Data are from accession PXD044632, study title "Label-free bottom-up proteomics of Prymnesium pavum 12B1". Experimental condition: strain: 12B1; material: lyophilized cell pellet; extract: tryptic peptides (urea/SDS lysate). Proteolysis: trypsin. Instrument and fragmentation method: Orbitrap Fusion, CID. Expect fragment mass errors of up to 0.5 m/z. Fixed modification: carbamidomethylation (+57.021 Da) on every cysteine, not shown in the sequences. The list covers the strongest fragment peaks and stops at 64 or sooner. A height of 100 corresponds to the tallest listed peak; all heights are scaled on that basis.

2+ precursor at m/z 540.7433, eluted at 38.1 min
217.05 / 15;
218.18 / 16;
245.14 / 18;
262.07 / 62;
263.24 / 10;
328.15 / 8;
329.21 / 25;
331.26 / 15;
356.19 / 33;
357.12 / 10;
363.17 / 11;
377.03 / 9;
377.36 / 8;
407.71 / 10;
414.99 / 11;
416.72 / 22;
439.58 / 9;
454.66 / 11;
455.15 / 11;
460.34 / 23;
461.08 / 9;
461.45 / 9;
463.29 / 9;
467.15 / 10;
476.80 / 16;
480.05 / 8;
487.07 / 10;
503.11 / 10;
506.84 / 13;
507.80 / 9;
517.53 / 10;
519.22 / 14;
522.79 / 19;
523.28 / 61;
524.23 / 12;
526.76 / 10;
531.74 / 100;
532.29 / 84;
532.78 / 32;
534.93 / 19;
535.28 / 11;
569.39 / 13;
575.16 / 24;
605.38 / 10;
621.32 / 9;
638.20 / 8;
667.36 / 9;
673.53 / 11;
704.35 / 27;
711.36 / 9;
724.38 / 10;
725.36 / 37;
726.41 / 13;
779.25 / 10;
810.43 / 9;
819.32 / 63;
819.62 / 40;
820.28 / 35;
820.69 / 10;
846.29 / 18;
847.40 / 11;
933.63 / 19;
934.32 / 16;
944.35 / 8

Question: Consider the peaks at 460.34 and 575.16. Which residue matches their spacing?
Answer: The gap is 114.82, which matches aspartate (D), residue mass 115.03.

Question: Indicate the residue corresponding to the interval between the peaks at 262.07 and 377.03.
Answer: The residue matching the gap of 114.96 is aspartate (D), residue mass 115.03.

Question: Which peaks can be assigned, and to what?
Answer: 218.18 = y2 | 245.14 = b2-NH3 | 262.07 = b2 | 331.26 = y3 | 377.03 = b3 | 460.34 = y4 | 531.74 = p-H2O 2+ | 575.16 = y5 | 621.32 = b5 | 704.35 = y6 | 819.32 = y7 | 846.29 = b7-NH3 | 847.40 = b7-NH3 isotope | 933.63 = y8 | 934.32 = b8

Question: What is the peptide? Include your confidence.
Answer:
  FNDEDEIAK | 0.99

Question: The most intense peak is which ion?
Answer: You are looking at p-H2O 2+ at m/z 531.74, which corresponds to the whole peptide after loss of water.